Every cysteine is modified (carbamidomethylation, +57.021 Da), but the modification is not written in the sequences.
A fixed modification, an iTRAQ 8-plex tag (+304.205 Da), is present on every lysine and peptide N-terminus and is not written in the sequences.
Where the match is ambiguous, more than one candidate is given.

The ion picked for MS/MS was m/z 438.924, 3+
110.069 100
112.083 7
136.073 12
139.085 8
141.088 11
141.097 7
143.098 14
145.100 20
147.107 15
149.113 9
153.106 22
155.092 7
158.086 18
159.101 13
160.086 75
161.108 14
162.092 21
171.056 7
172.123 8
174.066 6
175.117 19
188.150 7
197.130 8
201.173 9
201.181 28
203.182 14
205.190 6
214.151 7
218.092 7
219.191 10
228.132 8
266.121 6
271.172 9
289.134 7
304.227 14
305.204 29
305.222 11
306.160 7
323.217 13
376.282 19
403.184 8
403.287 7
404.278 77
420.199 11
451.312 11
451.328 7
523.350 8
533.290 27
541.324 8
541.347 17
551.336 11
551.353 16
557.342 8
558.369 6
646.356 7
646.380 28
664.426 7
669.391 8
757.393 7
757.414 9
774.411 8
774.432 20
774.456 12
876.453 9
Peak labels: y1 at 175.117 | y2 at 306.160 | y3 at 420.199 | y4 at 533.290 | y5 at 646.380 | y6 at 774.432 | b1 at 404.278 | b2 at 541.347 | b2++ at 271.172 | b3 at 669.391 | y2-NH3 at 289.134 | y6-NH3 at 757.393 | a1 at 376.282 | imm(H) at 110.069
First choice: VHQILNMR
Conf.: confident, 99%
Alternative assignments: -
Elemental formula: C50[13C]7H99N18[15N]O14S
Calculated mass: 1313.7545 Da
Explained intensity: 37%
Cleavages seen: 7 of 7
Source protein: Beta-catenin-like protein 1 (Ctnnbl1, Q9CWL8)

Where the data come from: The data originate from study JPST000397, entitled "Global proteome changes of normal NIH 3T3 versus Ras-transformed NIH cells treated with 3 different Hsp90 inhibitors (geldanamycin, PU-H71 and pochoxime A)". The sample was obtained from Mus musculus. The sample: material: cultured fibroblast cells; time: 24 h treatment; medium: DMEM with 10% fetal bovine serum; mixed in run: normal NIH-3T3 and Ras-transformed NIH-3T3 cells treated with vehicle (DMSO), geldanamycin, PU-H71 or pochoxime A. Digested with trypsin. The mass spectrometer used for acquisition was TripleTOF 5600.